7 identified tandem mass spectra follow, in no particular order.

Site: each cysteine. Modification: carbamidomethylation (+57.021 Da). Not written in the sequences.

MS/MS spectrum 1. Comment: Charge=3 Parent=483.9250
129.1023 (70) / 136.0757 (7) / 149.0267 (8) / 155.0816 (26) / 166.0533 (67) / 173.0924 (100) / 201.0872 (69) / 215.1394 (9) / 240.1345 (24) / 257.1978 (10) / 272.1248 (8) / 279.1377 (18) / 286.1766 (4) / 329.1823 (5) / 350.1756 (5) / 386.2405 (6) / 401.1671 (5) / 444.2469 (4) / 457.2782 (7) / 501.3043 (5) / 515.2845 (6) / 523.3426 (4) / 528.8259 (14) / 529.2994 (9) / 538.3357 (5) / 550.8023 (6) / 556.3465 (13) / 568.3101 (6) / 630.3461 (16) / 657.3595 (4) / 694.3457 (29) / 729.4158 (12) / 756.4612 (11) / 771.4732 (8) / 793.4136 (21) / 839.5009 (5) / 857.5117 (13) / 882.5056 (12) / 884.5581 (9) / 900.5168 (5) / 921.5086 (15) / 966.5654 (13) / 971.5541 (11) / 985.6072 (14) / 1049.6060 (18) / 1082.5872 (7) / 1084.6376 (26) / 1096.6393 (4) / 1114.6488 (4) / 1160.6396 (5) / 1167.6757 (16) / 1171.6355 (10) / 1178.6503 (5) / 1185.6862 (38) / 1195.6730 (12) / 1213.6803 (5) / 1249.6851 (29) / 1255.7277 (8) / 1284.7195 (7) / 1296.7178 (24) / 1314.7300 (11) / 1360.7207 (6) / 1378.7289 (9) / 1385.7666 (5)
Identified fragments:
166.0533 y1
173.0924 a2
201.0872 b2
215.1394 y2-CH4SO
257.1978 internal KK
272.1248 b3
279.1377 y2
286.1766 y3-CH4SO
329.1823 b6^2
350.1756 y3
386.2405 internal EKK
401.1671 b4
444.2469 internal VSKE
457.2782 internal AEKK
550.8023 b10^2
630.3461 y6-CH4SO
657.3595 b6
694.3457 y6
729.4158 y7-CH4SO
793.4136 y7
857.5117 y8-CH4SO
921.5086 y8
971.5541 b9
985.6072 y9-CH4SO
1049.6060 y9
1082.5872 b10-H2O
1114.6488 y10-CH4SO
1160.6396 y10-H2O
1171.6355 b11
1178.6503 y10
1185.6862 y11-CH4SO
1249.6851 y11
1284.7195 b12
1314.7300 y12-CH4SO
1360.7207 y12-H2O
1378.7289 y12
Putative peptide: AEAEKKVSKEALM(+15.99)
Estimated confidence: very high

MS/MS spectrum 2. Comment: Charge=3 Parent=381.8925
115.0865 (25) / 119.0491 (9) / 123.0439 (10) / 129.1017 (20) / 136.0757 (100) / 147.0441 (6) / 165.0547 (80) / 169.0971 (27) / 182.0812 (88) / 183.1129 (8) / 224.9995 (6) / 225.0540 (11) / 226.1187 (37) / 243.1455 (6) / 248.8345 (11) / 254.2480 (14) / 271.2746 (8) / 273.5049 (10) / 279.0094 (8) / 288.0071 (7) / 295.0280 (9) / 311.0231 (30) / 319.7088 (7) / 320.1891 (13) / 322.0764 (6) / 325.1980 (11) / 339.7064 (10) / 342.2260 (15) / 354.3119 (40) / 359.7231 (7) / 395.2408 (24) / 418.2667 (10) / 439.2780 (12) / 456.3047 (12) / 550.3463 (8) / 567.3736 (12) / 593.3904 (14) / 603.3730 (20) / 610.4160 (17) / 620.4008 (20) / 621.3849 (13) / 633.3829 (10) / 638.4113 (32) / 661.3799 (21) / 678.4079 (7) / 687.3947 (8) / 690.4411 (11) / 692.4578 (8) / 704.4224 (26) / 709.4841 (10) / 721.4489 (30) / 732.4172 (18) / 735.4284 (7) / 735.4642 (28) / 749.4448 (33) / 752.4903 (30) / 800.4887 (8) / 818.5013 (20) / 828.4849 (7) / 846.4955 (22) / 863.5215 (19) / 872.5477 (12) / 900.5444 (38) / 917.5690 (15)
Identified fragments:
136.0757 Imm-Y
169.0971 b2-NH3
182.0812 y1
319.7088 b6^2
320.1891 y8^3
325.1980 b3-NH3
342.2260 b3
359.7231 b7-NH3^2
439.2780 b4
550.3463 b5-NH3
567.3736 b5
610.4160 a6
620.4008 b6-H2O
621.3849 b6-NH3
638.4113 b6
735.4642 b7
846.4955 b8-NH3
863.5215 b8
Putative peptide: KGRPKAPQVY
Estimated confidence: very high

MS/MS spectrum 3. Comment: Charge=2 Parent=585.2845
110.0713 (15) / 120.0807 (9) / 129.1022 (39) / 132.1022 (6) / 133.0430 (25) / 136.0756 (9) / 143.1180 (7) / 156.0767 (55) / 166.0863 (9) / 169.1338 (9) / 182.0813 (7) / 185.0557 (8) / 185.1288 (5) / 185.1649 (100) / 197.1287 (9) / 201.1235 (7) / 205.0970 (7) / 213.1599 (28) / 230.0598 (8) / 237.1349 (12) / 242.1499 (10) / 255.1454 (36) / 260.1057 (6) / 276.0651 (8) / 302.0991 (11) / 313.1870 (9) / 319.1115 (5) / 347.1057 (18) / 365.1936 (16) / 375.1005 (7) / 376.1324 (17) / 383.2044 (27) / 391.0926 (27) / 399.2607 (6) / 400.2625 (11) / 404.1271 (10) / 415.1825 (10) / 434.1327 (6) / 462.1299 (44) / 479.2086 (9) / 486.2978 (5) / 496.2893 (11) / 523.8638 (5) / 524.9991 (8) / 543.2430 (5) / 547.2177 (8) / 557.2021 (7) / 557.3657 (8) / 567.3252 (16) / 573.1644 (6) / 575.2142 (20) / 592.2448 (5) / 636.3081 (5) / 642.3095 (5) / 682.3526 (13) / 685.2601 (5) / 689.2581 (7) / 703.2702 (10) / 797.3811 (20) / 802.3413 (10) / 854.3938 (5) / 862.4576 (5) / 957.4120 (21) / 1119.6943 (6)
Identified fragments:
110.0713 Imm-H
133.0430 Imm-C(cam)
156.0767 y1
185.1649 a2
213.1599 b2
237.1349 y2-H2O
255.1454 y2
302.0991 internal DDA
313.1870 internal AIQ
365.1936 y3-H2O
383.2044 y3
391.0926 internal CDD
415.1825 internal DDAI
462.1299 internal CDDA
479.2086 y8^2
496.2893 y4
567.3252 y5
682.3526 y6
797.3811 y7
957.4120 y8
Putative peptide: LVCDDAIQVH
Estimated confidence: very high

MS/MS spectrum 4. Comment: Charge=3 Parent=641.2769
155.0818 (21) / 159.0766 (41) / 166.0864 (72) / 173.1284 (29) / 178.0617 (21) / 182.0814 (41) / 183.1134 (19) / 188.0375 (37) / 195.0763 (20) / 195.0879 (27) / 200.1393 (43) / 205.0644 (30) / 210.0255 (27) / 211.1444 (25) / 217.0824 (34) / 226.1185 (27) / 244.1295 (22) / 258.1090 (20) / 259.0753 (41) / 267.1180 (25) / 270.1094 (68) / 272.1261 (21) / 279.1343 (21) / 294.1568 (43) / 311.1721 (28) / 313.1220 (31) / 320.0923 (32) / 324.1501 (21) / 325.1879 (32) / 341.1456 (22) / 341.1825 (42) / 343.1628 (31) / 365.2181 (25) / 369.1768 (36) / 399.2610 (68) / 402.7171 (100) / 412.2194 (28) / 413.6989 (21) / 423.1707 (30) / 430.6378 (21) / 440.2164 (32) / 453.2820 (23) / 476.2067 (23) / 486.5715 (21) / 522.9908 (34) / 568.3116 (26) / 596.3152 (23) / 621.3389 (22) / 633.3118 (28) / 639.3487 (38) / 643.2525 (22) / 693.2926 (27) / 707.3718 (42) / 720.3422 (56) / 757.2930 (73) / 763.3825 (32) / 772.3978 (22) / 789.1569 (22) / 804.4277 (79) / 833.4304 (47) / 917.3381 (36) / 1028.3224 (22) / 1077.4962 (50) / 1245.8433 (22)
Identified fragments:
166.0864 y1
183.1134 y3^2
195.0879 b2
270.1094 internal PGD
272.1261 internal GDV
294.1568 b3
313.1220 b6-H2O^2
343.1628 internal GDVA
365.2181 y3
369.1768 internal PGDV
402.7171 y8^2
440.2164 internal PGDVA
568.3116 internal PGDVAK
643.2525 b6
693.2926 b8-CH4SO
707.3718 y7
757.2930 b8
804.4277 y8
Putative peptide: GHVM(+15.99)SDGGCSNPGDVAKAF
Estimated confidence: very high

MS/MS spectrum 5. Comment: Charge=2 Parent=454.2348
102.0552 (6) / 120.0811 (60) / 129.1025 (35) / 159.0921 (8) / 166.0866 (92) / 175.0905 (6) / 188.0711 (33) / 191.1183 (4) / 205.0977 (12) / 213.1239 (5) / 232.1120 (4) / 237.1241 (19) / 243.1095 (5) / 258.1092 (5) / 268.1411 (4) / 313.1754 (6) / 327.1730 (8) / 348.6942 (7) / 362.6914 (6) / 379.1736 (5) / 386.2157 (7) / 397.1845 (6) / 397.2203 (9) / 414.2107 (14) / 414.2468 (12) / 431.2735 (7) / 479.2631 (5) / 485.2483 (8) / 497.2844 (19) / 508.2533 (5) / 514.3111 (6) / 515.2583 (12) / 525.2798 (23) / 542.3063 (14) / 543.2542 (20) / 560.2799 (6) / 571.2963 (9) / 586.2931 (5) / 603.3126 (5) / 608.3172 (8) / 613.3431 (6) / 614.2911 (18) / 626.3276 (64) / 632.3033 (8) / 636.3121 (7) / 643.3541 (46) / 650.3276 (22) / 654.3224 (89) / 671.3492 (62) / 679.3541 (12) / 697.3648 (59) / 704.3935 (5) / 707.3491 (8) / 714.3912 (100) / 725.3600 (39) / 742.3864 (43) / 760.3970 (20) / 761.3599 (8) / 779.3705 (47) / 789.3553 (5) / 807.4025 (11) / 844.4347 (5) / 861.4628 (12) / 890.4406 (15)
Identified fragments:
102.0552 Imm-E
120.0811 Imm-F
166.0866 y1
237.1241 y2
258.1092 internal QE
327.1730 b5-H2O^2
362.6914 b6-H2O^2
397.2203 b3-NH3
414.2107 internal ERQ
414.2468 b3
485.2483 internal RQEA
514.3111 a4
525.2798 b4-NH3
542.3063 b4
543.2542 internal ERQE
643.3541 a5
650.3276 y5
654.3224 b5-NH3
671.3492 b5
714.3912 a6
725.3600 b6-NH3
742.3864 b6
761.3599 y6-H2O
779.3705 y6
Putative peptide: KERQEAF
Estimated confidence: very high

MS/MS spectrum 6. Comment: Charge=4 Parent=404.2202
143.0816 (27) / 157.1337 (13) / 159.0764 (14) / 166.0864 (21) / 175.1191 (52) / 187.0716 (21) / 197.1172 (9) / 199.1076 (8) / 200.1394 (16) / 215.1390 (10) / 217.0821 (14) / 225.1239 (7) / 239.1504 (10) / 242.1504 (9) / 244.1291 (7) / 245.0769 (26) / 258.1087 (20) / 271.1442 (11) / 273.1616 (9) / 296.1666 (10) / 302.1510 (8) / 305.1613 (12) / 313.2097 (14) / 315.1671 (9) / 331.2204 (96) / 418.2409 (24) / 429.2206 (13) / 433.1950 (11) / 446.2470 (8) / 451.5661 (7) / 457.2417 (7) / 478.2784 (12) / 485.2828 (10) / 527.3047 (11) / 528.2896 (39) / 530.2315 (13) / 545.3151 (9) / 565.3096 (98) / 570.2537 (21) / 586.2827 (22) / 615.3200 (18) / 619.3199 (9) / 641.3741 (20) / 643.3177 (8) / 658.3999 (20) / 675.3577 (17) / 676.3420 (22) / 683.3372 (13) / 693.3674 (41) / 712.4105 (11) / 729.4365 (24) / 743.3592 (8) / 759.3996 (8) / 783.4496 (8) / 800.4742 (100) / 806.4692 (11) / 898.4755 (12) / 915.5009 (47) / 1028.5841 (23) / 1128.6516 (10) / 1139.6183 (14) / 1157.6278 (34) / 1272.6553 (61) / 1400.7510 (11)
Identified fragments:
143.0816 b2
159.0764 internal DA-CO
175.1191 y1
187.0716 internal DA
200.1394 internal AK
217.0821 internal DE-CO
244.1291 internal KD
245.0769 internal DE
258.1087 internal DAA
273.1616 y4^2
313.2097 y2-H2O
315.1671 internal AKD
331.2204 y2
429.2206 y3-NH3
446.2470 y3
457.2417 b5
527.3047 y4-H2O
528.2896 y4-NH3
545.3151 y4
586.2827 b6
641.3741 y5-NH3
658.3999 y5
712.4105 y6-NH3
729.4365 y6
783.4496 y7-NH3
800.4742 y7
898.4755 y8-NH3
915.5009 y8
1028.5841 y9
1139.6183 y10-H2O
1157.6278 y10
1272.6553 y11
1400.7510 y12
Putative peptide: AAAKDELDAAIVDRR
Estimated confidence: very high

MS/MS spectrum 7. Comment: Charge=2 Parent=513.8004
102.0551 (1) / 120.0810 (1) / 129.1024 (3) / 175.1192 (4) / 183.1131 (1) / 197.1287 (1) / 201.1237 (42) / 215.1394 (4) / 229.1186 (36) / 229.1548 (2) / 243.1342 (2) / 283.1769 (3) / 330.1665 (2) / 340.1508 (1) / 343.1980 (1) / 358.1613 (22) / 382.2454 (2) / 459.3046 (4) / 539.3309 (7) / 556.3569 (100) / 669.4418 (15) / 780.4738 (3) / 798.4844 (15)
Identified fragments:
102.0551 Imm-E
175.1192 y1
201.1237 a2
215.1394 internal LE-CO
229.1186 b2
243.1342 internal LE
283.1769 internal PGK
330.1665 a3
340.1508 b3-H2O
358.1613 b3
382.2454 internal PGKV
459.3046 y4
539.3309 y5-NH3
556.3569 y5
669.4418 y6
780.4738 y7-H2O
798.4844 y7
Putative peptide: DLEIPGKVR
Estimated confidence: very high

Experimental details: This sample is of Caenorhabditis elegans origin. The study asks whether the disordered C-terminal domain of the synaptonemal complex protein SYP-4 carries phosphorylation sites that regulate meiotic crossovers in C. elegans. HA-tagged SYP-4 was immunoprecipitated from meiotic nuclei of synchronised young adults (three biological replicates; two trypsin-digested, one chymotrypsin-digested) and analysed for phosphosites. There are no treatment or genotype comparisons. The proteins were cleaved with chymotrypsin.